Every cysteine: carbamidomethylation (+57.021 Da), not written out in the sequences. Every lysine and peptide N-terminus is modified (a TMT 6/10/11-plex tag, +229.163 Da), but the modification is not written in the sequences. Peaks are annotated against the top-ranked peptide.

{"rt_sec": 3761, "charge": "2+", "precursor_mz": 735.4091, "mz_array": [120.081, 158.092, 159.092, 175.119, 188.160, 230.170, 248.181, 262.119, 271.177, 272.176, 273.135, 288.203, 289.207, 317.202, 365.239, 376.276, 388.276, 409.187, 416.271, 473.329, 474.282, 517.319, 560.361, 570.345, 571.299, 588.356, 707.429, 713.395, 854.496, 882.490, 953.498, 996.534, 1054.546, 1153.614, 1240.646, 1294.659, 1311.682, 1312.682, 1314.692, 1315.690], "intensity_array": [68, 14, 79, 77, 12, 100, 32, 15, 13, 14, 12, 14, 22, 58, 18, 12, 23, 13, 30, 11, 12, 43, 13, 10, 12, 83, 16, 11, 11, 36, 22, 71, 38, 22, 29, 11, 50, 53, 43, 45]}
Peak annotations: 230.170 cleaved tag; 588.356 b4; 159.092 immonium W; 175.119 y1; 996.534 b7; 120.081 immonium F; 317.202 b1; 517.319 b3; 1054.546 y8; 882.490 b6; 416.271 b2; 388.276 a2; 1153.614 y9; 289.207 a1; 953.498 y7; 262.119 int FN; 158.092 y1-17; 288.203 y2; 271.177 y2-17; 409.187 int FFN; 560.361 a4; 571.299 y4-17; 474.282 y3; 854.496 a6; 570.345 b4-18
Proposed peptide: SVTAFFNWLR
How sure: 0.99
Explained intensity: 71%; Cleavages seen: 8 of 9; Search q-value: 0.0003; Observed mass: 1468.804 Da; Stretches of unproven order: none

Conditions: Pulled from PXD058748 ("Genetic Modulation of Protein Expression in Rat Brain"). Sample origin: Rattus norvegicus. Conditions of this sample: material: whole brain. Digested with trypsin. Instrument: Orbitrap Fusion (fragmentation by HCD).